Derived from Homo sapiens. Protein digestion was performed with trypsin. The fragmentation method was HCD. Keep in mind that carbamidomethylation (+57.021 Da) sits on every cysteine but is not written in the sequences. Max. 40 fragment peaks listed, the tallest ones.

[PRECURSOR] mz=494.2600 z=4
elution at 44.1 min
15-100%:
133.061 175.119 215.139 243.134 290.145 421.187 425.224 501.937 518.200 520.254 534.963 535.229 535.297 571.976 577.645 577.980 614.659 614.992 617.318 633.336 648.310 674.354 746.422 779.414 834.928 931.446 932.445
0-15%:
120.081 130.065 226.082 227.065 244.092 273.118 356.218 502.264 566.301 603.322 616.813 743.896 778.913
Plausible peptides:
  DQQVRLFRPWLNMDR (confidence 99%)
Formula: C87H136N28O23S | Precursor mass error: +2.8 ppm | Bonds covered: 10 of 14 | Taxon: Homo sapiens | Observed mass: 1973.011 Da | Order not shown by the fragments: D1-Q2, L6-R8, P9-W10
Assigned peaks: y(1) (175.119), y(2) (290.145), y(3) (421.187), y(4) (535.229), y(5) (648.310), y(7) (931.446), y(10)++ (674.354), y(11)+++ (501.937), y(12)+++ (534.963), y(13)+++ (577.645), b(2) (244.092), y(2)-NH3 (273.118), y(4)-NH3 (518.200), y(11)-NH3++ (743.896), b(2)-H2O (226.082), b(2)-NH3 (227.065), Imm-F (120.081), y(12)+++ iso1 (535.297), y(13)+++ iso1 (577.980)